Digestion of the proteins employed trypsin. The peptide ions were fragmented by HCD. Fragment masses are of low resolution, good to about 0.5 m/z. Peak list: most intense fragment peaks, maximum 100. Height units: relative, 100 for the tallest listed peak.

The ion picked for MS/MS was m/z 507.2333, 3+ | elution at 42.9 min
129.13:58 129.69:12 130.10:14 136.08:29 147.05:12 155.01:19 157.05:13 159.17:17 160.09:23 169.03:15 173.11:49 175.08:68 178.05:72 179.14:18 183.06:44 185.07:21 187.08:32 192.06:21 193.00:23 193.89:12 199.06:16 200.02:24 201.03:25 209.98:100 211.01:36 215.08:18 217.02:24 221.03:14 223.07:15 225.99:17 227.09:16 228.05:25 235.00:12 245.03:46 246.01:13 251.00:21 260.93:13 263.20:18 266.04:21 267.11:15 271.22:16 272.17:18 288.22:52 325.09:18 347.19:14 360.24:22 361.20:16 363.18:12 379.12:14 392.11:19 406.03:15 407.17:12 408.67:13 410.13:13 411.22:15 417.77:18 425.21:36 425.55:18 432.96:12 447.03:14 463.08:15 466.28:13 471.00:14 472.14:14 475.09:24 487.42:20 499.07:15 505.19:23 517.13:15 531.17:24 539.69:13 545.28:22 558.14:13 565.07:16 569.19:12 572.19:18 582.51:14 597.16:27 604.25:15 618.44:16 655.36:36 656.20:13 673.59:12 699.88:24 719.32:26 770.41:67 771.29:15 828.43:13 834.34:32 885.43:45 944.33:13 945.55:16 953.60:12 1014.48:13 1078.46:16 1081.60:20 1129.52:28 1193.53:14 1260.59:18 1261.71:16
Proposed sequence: VQVDEDDFM[+15.9949]HIR - 0.99
Formula: C64H98N18O23S
Mass error: +0.5 ppm
Bond coverage: 9 of 11
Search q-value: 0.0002
Precursor neutral mass: 1518.678 Da
Stretches of unproven order: V1-Q2, E5-D6
Peak labels: [(157.05, "y1-H2O"), (175.08, "y1"), (228.05, "b2"), (288.22, "y2"), (360.24, "y5²⁺ or y8³⁺"), (417.77, "y6²⁺"), (425.21, "y3"), (475.09, "y7²⁺ or b8²⁺"), (572.19, "y4"), (597.16, "y9²⁺"), (719.32, "y5"), (834.34, "y6"), (1078.46, "y8"), (1193.53, "y9")]